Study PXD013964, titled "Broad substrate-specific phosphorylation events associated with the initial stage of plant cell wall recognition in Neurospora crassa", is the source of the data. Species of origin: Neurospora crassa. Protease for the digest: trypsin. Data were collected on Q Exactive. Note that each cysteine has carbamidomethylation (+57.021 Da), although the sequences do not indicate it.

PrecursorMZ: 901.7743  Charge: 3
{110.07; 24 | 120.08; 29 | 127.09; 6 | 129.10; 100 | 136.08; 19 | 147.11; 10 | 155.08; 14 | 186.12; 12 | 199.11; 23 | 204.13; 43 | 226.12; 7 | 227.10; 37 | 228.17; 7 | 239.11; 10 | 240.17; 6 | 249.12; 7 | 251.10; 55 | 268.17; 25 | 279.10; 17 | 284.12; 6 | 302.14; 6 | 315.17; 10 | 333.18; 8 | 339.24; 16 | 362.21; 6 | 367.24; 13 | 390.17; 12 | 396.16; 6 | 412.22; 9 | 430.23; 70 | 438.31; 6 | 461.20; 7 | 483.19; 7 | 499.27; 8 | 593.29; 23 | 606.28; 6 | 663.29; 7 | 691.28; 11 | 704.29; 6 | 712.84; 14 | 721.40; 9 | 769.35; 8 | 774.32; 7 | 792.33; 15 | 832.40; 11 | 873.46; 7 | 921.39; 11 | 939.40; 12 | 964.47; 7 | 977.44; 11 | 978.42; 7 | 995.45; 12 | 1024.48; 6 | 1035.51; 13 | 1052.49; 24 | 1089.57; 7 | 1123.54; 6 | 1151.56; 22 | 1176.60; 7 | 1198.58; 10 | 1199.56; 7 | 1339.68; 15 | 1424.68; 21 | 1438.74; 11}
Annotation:
* 147.11 = y1
* 204.13 = y2
* 333.18 = y3
* 430.23 = y4
* 593.29 = y5
* 721.40 = y6
* 964.47 = y8
* 1035.51 = y9
* 1198.58 = y10
* 1424.68 = y12
* 712.84 = y12(2+)
* 279.10 = b2
* 483.19 = b4
* 691.28 = b6
* 792.33 = b7
* 939.40 = b8
* 1052.49 = b9
* 1151.56 = b10
* 129.10 = y1-H2O
* 186.12 = y2-H2O
* 315.17 = y3-H2O
* 412.22 = y4-H2O
* 774.32 = b7-H2O
* 921.39 = b8-H2O
* 461.20 = b8-H2O(2+)
* 251.10 = a2
* 663.29 = a6
* 199.11 = internal PE-CO
* 227.10 = internal PE
* 228.17 = internal VK
* 239.11 = internal HT
* 249.12 = internal TF
* 284.12 = internal PEG
* 362.21 = internal TFL
* 390.17 = internal PEY
* 438.31 = internal LVKP
* 499.27 = internal HTFL
* 704.29 = internal PEYANE
* 110.07 = imm. H
* 120.08 = imm. F
* 136.08 = imm. Y
ID: DYFGAHTFLVKPEYANEKYPEGK (99%)
Modifications: none
Monoisotopic mass: 2702.3017 Da
Precursor error: -0.2 ppm
Bonds covered: 17 of 22
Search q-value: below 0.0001
Source protein: 6-phosphogluconate dehydrogenase, decarboxylating (ppm-2, Q7SFZ4)
Precursor neutral mass: 2702.301 Da
Order not fixed by the main ion series: D1-Y2, F3-G4, A5-H6, P12-E13, N16-E17